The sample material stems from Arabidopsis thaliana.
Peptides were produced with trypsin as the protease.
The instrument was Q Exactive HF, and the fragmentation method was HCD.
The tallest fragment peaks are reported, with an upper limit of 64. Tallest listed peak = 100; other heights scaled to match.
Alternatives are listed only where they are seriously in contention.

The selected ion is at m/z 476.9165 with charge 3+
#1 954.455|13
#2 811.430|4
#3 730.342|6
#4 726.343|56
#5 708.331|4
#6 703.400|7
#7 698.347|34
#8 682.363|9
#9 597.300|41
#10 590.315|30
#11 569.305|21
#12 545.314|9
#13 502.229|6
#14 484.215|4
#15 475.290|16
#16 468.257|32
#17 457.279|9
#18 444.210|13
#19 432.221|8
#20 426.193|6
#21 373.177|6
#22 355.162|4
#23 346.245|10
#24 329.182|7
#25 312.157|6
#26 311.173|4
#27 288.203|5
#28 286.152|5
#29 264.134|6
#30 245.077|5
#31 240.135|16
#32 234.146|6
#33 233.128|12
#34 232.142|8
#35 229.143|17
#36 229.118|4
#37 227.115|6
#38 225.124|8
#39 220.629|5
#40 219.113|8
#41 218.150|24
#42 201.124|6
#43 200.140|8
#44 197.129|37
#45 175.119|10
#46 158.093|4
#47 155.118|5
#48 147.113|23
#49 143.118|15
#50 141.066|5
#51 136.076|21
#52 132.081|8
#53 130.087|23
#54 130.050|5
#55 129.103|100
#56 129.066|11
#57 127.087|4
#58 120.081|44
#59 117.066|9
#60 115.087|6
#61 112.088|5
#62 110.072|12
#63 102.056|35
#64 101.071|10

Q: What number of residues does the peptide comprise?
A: Residue count: 12.

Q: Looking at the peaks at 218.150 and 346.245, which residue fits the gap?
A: The peaks are 128.095 apart, matching lysine (K) with residue mass 128.095.

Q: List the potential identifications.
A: (pyro)-QLSREELDEKAK (prob. 99%)

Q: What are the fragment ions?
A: {"y1": 147.113, "y2": 218.150, "y3": 346.245, "y4": 475.290, "y5": 590.315, "y6": 703.400, "b2": 225.124, "b3": 312.157, "b4": 468.257, "b5": 597.300, "b6": 726.343, "b8": 954.455, "y1-H2O": 129.103, "y1-NH3": 130.087, "y2-H2O": 200.140, "y2-NH3": 201.124, "y4-H2O": 457.279, "y4-H2O^2": 229.143, "b6-H2O": 708.331, "b6-NH3^2": 355.162, "a2": 197.129, "a5": 569.305, "a6": 698.347, "LD internal": 229.118, "DE internal": 245.077, "RE internal": 286.152, "EKA-H2O internal": 311.173, "EKA internal": 329.182, "DEKA internal": 444.210, "SREE internal": 502.229, "imm(Q)": 101.071, "imm(E)": 102.056, "imm(R-NH3)": 112.088}

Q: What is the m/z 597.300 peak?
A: At m/z 597.300: b5, corresponding to the first 5 residues (QLSRE), charge 1+.